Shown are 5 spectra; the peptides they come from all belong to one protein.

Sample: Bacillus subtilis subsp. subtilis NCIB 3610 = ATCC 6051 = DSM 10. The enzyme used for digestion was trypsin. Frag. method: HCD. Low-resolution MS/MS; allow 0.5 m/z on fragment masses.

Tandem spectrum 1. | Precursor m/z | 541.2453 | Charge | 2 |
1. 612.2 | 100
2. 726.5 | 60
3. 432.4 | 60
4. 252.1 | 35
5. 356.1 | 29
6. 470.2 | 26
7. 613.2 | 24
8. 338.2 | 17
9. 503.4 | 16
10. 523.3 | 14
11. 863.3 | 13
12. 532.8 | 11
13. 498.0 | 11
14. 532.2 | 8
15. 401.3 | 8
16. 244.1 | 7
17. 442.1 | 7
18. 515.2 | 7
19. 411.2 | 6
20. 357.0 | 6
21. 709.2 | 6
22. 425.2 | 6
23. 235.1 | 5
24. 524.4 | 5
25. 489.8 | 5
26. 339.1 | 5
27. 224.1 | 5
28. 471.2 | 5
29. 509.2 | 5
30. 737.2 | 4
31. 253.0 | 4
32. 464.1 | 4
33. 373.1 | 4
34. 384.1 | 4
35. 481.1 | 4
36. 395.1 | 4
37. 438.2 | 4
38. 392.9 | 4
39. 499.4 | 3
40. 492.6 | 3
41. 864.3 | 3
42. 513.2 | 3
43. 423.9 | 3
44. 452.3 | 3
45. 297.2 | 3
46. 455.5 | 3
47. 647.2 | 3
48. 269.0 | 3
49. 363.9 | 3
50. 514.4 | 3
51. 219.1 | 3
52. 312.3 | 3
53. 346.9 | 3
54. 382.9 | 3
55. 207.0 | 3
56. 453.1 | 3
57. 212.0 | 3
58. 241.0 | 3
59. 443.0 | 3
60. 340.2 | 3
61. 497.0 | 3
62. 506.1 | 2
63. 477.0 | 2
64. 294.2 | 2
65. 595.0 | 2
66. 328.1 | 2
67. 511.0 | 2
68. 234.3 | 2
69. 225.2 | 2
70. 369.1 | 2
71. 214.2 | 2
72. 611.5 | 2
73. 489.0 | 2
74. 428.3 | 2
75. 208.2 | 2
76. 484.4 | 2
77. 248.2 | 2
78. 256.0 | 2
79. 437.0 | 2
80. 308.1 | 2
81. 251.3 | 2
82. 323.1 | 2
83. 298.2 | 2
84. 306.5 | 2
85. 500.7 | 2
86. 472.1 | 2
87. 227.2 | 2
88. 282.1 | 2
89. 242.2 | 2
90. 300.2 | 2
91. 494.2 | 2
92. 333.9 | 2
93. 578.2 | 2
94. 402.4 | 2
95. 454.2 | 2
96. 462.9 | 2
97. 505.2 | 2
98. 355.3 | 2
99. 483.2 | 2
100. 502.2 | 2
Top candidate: SMHNPNPER
Est. probability: 99%
Assigned peaks:
219.1	b2
328.1	a3
338.2	b3-H2O
356.1	b3
357.0	b3 isotope
432.4	y7^2
470.2	b4
471.2	b4 isotope
498.0	y8^2 or y4-NH3
515.2	y4
532.2	p-H2O^2
612.2	y5
613.2	y5 isotope
726.5	y6
863.3	y7
864.3	y7 isotope

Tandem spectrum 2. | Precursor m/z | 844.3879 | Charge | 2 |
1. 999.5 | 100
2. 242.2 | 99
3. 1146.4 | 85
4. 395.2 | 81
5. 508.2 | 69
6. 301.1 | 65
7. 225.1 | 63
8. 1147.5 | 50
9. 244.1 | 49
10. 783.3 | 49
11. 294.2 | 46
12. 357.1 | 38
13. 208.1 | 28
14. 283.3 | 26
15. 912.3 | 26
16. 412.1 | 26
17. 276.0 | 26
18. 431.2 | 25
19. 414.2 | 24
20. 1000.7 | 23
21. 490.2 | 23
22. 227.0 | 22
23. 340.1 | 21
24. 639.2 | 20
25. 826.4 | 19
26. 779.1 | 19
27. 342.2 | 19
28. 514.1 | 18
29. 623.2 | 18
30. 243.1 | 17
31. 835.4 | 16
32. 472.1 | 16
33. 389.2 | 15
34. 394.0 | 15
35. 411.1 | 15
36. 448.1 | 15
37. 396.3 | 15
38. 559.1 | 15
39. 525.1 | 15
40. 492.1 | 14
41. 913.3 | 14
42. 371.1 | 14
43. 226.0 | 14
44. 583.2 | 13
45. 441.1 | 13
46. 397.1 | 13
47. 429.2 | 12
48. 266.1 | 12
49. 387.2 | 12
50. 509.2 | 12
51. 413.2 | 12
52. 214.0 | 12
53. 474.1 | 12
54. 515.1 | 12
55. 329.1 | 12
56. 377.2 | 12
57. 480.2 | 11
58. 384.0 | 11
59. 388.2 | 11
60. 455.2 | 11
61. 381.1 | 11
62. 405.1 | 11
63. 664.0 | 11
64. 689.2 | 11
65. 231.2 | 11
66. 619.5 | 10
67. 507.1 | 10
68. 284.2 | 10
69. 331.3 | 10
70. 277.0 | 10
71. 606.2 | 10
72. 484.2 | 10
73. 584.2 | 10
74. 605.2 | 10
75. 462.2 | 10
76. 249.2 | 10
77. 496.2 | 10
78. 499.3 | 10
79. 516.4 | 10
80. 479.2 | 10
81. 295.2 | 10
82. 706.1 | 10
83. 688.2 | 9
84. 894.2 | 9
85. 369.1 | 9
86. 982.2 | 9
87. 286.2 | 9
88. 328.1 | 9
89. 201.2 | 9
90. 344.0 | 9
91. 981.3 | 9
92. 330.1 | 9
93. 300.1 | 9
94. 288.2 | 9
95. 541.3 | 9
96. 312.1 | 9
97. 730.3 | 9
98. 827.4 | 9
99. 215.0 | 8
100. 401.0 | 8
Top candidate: LQDGQFSEC[Carbamidomethyl]DLTFK
Est. probability: 99%
Assigned peaks:
214.0	a2
225.1	b2-NH3
242.2	b2
294.2	y2
329.1	a3
340.1	b3-NH3
357.1	b3
395.2	y3
396.3	y3 isotope
414.2	b4
508.2	y4
509.2	y4 isotope
525.1	b5-NH3
623.2	y5
689.2	b6
783.3	y6
835.4	p-H2O^2
912.3	y7
913.3	y7 isotope
999.5	y8
1146.4	y9
1147.5	y9 isotope

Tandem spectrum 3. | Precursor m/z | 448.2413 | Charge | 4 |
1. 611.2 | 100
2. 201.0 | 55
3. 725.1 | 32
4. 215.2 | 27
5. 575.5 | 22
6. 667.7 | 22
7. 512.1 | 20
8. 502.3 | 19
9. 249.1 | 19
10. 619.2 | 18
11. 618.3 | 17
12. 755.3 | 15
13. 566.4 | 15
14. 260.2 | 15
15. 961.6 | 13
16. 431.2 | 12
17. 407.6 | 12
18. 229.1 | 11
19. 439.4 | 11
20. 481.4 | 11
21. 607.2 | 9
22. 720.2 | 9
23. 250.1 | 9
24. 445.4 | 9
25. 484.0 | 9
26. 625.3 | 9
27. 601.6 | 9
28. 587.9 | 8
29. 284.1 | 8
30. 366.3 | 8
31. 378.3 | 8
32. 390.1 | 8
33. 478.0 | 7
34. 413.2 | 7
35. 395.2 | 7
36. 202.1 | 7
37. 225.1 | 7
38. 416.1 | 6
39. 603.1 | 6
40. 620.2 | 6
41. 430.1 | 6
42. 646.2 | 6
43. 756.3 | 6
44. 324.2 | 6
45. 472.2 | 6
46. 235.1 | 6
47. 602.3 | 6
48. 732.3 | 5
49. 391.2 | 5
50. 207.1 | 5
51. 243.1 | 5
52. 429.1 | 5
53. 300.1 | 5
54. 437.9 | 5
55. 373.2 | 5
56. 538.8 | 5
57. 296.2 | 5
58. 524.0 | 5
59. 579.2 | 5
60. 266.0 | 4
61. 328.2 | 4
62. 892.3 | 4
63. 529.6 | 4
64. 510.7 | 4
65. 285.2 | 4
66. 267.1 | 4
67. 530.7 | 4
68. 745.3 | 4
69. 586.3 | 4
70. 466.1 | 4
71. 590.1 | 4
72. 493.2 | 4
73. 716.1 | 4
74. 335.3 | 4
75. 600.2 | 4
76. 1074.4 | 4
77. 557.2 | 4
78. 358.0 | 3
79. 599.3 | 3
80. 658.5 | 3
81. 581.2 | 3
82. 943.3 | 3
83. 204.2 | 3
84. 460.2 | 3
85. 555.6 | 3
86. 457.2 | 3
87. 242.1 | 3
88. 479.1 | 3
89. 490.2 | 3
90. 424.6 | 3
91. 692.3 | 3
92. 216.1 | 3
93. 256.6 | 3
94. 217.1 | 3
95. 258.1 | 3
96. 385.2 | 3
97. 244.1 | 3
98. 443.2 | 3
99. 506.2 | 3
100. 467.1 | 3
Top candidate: ELVDIAEQHHGTSLLK
Est. probability: 99%
Assigned peaks:
215.2	a2
229.1	b4^2
260.2	y2
373.2	y3
407.6	y11^3
445.4	y12^3
457.2	b4
460.2	y4
566.4	y10-H2O^2
575.5	y10^2
611.2	y11^2
618.3	y6
667.7	y12^2
725.1	y13^2
755.3	y7
756.3	y7 isotope

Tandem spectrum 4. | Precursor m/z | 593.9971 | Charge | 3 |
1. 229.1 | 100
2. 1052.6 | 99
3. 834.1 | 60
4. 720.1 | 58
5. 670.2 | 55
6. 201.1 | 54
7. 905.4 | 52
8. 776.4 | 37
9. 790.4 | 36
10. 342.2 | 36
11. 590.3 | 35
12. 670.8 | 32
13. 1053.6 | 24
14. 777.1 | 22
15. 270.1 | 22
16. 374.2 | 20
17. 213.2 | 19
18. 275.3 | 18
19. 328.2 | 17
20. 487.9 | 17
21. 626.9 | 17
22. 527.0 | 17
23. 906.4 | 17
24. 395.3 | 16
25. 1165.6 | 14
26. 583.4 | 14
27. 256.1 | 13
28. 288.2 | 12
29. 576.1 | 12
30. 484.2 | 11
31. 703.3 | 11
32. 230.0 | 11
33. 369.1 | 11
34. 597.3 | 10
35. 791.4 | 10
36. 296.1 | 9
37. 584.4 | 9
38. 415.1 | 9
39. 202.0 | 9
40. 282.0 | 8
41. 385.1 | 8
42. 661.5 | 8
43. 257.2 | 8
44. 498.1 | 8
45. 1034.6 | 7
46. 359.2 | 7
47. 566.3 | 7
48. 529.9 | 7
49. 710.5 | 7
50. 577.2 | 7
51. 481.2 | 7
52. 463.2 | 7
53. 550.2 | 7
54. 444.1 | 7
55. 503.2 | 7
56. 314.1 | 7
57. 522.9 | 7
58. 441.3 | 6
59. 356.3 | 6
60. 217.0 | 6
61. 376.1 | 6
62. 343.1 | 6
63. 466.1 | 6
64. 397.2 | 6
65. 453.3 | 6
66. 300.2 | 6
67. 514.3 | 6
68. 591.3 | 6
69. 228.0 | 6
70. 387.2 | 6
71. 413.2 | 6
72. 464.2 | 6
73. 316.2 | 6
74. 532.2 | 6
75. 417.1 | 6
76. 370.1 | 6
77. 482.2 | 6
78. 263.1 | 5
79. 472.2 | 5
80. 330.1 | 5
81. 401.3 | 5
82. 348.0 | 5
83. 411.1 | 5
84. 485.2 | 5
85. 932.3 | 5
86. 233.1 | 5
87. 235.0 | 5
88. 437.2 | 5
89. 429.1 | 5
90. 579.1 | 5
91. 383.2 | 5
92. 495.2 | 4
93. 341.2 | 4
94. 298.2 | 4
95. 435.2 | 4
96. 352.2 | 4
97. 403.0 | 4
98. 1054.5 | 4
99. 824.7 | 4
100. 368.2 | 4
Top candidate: IDLVSSIFDSISEVKK
Est. probability: 99%
Assigned peaks:
201.1	a2
229.1	b2
275.3	y2
314.1	a3
342.2	b3
374.2	y3
441.3	b4
453.3	y8^2
503.2	y4
527.0	y9^2
583.4	y10^2
590.3	y5
591.3	y5 isotope
597.3	b6-H2O
626.9	y11^2
670.2	y12^2
703.3	y6
720.1	y13^2
776.4	y14^2
790.4	y7
791.4	y7 isotope
834.1	y15^2
905.4	y8
906.4	y8 isotope
1052.6	y9
1053.6	y9 isotope
1165.6	y10

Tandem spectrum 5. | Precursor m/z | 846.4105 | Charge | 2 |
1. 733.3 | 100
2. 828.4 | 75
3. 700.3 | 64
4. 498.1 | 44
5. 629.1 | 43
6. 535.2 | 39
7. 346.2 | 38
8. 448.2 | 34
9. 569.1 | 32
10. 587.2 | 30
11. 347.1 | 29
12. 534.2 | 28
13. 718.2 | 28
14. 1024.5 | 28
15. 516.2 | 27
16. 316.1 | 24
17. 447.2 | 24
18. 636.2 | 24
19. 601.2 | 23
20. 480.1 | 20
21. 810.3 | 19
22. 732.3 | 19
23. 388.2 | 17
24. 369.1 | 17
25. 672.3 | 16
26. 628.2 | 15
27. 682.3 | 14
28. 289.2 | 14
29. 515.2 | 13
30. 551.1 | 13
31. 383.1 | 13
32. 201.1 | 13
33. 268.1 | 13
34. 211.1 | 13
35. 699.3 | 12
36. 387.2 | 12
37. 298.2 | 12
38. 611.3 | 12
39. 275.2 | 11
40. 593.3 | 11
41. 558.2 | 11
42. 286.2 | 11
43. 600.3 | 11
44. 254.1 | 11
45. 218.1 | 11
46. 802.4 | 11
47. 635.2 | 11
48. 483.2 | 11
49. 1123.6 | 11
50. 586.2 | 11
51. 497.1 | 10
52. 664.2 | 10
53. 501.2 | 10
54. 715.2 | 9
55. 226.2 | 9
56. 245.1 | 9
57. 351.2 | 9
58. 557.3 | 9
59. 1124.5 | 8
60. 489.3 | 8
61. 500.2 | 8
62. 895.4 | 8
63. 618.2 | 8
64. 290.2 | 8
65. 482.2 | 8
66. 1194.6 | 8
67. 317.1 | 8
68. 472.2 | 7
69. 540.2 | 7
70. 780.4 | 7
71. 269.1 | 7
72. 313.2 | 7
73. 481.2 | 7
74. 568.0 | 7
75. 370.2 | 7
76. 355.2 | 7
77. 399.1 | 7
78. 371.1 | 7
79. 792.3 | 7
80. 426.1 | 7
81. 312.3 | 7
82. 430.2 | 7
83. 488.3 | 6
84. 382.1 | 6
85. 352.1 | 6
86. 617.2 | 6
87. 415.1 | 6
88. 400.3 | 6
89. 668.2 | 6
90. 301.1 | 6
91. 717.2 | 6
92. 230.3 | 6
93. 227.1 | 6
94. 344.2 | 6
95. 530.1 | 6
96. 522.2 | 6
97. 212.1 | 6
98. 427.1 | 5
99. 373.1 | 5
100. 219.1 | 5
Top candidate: [Gln->pyro-Glu]-QAAEDAVEDQYTLKK
Est. probability: 99%
Assigned peaks:
254.1	b3
275.2	y2
355.2	a4
383.1	b4
388.2	y3
448.2	y7^2
472.2	y4-NH3
480.1	b5-H2O
489.3	y4
498.1	b5
551.1	b6-H2O
569.1	b6
668.2	b7
895.4	y7
1024.5	y8
1123.6	y9
1124.5	y9 isotope
1194.6	y10

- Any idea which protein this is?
  Cyclic-di-AMP phosphodiesterase PgpH (pgpH, P46344).

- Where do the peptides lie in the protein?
  QAAEDAVEDQYTLKK (78-92), IDLVSSIFDSISEVKK (99-114), ELVDIAEQHHGTSLLK (586-601), SMHNPNPER (646-654), LQDGQFSECDLTFK (667-680).

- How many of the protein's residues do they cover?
  Together they cover 70 out of 711 residues (10%).